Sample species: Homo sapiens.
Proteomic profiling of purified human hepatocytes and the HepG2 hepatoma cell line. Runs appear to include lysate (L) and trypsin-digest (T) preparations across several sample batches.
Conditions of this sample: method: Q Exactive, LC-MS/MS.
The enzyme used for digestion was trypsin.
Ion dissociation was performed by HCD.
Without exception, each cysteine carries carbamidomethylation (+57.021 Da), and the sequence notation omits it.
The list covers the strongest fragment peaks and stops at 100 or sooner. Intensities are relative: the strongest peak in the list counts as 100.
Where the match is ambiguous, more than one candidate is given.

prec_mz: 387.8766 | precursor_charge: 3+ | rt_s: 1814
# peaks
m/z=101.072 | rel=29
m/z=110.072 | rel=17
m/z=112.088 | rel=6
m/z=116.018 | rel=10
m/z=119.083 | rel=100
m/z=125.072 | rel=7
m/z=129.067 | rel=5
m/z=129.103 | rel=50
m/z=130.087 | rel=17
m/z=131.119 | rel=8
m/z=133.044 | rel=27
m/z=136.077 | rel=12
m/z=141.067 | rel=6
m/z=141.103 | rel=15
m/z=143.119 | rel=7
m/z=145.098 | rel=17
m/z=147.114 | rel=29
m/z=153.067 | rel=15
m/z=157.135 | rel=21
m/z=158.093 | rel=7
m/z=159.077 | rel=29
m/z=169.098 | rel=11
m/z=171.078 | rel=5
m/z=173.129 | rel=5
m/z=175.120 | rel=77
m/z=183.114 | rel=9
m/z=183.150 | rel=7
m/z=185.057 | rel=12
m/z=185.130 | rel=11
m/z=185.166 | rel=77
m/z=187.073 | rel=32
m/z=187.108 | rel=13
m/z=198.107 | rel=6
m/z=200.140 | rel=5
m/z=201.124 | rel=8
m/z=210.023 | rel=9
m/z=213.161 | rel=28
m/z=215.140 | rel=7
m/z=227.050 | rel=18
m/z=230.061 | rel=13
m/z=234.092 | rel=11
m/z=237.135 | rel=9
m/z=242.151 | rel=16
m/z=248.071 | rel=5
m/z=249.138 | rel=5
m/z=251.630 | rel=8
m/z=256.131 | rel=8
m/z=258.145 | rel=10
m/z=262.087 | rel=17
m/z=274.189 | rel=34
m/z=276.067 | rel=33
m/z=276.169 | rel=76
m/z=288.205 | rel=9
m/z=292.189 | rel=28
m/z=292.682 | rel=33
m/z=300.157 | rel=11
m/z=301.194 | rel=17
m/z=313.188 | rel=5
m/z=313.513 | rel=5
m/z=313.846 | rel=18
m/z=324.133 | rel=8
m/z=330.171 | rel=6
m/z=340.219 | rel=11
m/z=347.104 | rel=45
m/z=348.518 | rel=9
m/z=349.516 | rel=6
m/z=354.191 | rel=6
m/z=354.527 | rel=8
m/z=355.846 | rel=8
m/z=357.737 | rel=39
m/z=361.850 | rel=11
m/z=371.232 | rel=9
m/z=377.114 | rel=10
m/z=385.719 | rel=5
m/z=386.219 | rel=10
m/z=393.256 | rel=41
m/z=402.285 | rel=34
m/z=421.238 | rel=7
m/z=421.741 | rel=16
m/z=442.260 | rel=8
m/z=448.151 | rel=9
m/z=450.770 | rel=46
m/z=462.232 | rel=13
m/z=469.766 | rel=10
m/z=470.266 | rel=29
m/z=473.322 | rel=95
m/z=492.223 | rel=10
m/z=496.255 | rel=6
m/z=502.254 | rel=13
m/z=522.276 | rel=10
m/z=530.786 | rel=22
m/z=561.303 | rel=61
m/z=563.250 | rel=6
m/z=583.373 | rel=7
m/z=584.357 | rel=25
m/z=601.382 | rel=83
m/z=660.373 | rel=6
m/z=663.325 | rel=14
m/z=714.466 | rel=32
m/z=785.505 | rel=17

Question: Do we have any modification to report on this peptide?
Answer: The answer is no.

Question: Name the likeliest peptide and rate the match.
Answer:
- TCDALQAKVR, 0.99

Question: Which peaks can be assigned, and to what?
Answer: 101.072 is Q immonium | 112.088 is R-NH3 immonium | 133.044 is C(cam) immonium | 158.093 is y1-NH3+ | 175.120 is y1+ | 234.092 is a2+ | 262.087 is b2+ | 274.189 is y2+ | 292.682 is y5-NH3++ | 300.157 is internal DAL | 301.194 is y5++ | 313.188 is internal ALQ | 347.104 is internal CDA | 354.191 is y9+++ | 354.527 is y9+++ isotope | 357.737 is y6++ | 377.114 is b3+ | 393.256 is y7++ | 402.285 is y3+ | 442.260 is y8-NH3++ | 448.151 is b4+ | 450.770 is y8++ | 473.322 is y4+ | 522.276 is y9-NH3++ | 530.786 is y9++ | 584.357 is y5-NH3+ | 601.382 is y5+ | 714.466 is y6+ | 785.505 is y7+